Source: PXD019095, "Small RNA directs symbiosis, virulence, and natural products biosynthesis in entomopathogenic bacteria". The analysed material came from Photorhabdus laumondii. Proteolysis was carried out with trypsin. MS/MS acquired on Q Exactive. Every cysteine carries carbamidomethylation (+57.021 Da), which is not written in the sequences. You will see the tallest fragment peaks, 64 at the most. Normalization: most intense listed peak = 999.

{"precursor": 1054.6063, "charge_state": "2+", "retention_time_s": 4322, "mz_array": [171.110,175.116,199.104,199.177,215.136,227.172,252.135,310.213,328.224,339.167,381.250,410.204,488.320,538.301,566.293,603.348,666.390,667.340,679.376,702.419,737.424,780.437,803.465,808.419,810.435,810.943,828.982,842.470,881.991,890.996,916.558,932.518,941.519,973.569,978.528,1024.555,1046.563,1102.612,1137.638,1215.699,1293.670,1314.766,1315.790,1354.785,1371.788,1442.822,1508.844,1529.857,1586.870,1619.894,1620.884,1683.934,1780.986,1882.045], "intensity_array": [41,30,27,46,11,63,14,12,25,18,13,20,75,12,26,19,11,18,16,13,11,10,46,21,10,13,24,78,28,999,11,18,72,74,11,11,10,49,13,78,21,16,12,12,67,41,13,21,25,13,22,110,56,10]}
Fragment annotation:
m/z 488.320: y4+
m/z 603.348: y5+ +D
m/z 702.419: y6+ +V
m/z 803.465: y7+ +T
m/z 973.569: y9+ +GI
m/z 1102.612: y10+ +E
m/z 1215.699: y11+ +L
m/z 1314.766: y12+ +V
m/z 1371.788: y13+ +G
m/z 1442.822: y14+ +A
m/z 1529.857: y15+ +S
m/z 1586.870: y16+ +G
m/z 1683.934: y17+ +P
m/z 842.470: y17++
m/z 1780.986: y18+ +P
m/z 890.996: y18++
m/z 1882.045: y19+ +T
m/z 941.519: y19++
m/z 328.224: b3+ +LIT
m/z 666.390: b7+
m/z 737.424: b8+ +A
m/z 1620.884: b17+
m/z 881.991: y18-H2O++
m/z 932.518: y19-H2O++
m/z 310.213: b3-H2O+
m/z 171.110: int GI
m/z 199.104: int TP
m/z 199.177: int II-CO
m/z 215.136: int IT
m/z 227.172: int II
m/z 252.135: int PPG
m/z 339.167: int PPGS
m/z 410.204: int PPGSA
m/z 1315.790: y12+ M+1
Best candidate: LITPPGSAGVLEGITVDSIIR
P(correct): 0.99
Molecular formula: C94H162N24O30; Precursor error: +4.4 ppm; Cleavages seen: 15 of 20; Species: Photorhabdus laumondii; Precursor neutral mass: 2107.198 Da